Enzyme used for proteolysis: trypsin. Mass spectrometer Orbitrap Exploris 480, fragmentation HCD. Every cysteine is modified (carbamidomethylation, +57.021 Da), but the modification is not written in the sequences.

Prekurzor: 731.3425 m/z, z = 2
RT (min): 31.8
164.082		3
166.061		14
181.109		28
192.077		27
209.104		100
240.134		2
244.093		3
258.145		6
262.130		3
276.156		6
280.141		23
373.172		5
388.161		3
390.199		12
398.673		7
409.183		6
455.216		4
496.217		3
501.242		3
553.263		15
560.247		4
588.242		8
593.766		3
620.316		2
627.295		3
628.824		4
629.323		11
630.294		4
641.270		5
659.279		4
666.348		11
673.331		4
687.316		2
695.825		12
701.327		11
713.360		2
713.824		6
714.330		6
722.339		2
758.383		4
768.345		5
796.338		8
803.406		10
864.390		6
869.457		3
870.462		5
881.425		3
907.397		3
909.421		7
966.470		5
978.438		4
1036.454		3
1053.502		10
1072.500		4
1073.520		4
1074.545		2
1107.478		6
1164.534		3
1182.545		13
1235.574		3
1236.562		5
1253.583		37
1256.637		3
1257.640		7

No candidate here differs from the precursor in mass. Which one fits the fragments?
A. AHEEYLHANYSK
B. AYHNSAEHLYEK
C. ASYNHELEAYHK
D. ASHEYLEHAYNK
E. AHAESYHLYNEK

Candidate E.

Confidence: 0.99
Matched peaks: 276.156 y2; 390.199 y3; 553.263 y4; 666.348 y5; 803.406 y6; 966.470 y7; 1053.502 y8; 1182.545 y9; 1253.583 y10; 627.295 y10^2; 695.825 y11^2; 209.104 b2; 280.141 b3; 409.183 b4; 496.217 b5; 659.279 b6; 796.338 b7; 398.673 b7^2; 909.421 b8; 455.216 b8^2; 593.766 b10^2; 258.145 y2-H2O; 373.172 y3-NH3; 1164.534 y9-H2O; 1235.574 y10-H2O; 1236.562 y10-NH3; 687.316 y11-NH3^2; 262.130 b3-H2O; 641.270 b6-H2O; 181.109 a2; 768.345 a7; 881.425 a8; 722.339 precursor-H2O^2; 244.093 internal NE; 388.161 internal SYH